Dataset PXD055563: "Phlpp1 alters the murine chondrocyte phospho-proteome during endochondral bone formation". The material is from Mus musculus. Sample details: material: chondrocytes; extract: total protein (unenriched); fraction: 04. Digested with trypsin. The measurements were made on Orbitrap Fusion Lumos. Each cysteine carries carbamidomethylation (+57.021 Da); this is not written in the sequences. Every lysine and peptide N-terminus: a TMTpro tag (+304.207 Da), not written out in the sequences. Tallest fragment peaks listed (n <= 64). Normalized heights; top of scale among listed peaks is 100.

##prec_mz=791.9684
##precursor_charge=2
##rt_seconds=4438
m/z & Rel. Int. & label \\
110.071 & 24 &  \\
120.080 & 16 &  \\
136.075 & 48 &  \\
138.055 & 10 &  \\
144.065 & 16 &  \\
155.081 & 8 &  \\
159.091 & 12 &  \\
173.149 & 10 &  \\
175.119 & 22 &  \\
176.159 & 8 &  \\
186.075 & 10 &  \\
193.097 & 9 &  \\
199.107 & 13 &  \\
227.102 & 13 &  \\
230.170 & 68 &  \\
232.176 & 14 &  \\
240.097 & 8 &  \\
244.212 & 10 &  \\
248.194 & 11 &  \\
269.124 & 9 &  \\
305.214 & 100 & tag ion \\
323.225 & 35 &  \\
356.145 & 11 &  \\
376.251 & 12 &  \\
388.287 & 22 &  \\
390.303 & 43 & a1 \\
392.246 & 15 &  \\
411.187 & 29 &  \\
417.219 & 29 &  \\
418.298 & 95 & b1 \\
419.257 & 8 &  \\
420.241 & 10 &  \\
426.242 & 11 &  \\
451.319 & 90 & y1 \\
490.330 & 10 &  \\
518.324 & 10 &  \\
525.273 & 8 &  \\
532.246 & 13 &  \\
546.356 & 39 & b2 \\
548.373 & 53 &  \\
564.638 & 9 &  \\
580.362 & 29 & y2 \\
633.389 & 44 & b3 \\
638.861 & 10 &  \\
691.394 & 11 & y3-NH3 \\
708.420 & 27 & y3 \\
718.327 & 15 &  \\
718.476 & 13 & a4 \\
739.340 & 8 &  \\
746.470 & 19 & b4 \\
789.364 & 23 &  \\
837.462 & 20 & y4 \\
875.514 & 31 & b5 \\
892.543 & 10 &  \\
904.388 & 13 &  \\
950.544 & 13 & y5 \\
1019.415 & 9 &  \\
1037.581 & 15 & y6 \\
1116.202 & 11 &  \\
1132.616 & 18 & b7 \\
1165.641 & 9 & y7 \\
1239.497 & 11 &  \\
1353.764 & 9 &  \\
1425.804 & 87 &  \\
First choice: LQSLEQEK, 0.99
Modified residues: only the fixed ones; Elemental formula: C57[13C]14H121N13[15N]4O22; Monoisotopic mass: 1581.9223 Da; Error: -0.0 ppm; Explained intensity: 43%; Protein's organism: Mus musculus; Order not shown by the fragments: none